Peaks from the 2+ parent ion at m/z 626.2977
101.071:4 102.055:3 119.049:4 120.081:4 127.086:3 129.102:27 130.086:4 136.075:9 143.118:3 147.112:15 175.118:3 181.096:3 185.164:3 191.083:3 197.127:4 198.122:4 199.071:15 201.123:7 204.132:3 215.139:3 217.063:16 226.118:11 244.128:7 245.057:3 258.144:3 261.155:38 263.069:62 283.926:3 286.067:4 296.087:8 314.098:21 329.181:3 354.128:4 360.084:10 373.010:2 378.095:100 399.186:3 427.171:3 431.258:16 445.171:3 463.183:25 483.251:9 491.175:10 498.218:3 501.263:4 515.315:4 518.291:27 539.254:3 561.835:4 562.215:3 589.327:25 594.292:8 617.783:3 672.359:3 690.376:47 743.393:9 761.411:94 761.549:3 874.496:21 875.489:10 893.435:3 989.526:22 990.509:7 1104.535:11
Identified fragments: [(147.112, "y1 +K"), (261.155, "y2 +N"), (431.258, "y4 +GI"), (518.291, "y5 +S"), (589.327, "y6 +A"), (690.376, "y7 +T"), (761.411, "y8 +A"), (874.496, "y9 +I"), (989.526, "y10 +D"), (263.069, "b2 +M(ox)D"), (378.095, "b3 +D"), (491.175, "b4 +I"), (562.215, "b5 +A"), (129.102, "y1-18"), (130.086, "y1-17"), (244.128, "y2-17"), (501.263, "y5-17"), (672.359, "y7-18"), (199.071, "b2-64"), (245.057, "b2-18"), (314.098, "b3-64"), (360.084, "b3-18"), (498.218, "b5-64"), (463.183, "a4"), (617.783, "precursor-17^2"), (258.144, "SGI internal"), (329.181, "ASGI internal")]
Candidate peptides:
1. M(ox)DDIATASGINK, probability 99%
Modifications: oxidation on M1 | From protein: Dynamin-like protein A (dlpA, Q55F94) | Residues: 608-619 | Protein's organism: Dictyostelium discoideum | Neutral mass: 1250.581 Da | Residues whose order the peaks leave open: M1-D2, G9-I10

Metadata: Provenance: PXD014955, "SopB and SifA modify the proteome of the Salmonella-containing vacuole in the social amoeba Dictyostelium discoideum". The study covers Dictyostelium discoideum and Salmonella enterica subsp. enterica serovar Typhimurium str. 14028S. The sample: fraction: gel slice 3. Protein cleavage by trypsin. Run on Q Exactive, fragmented with HCD.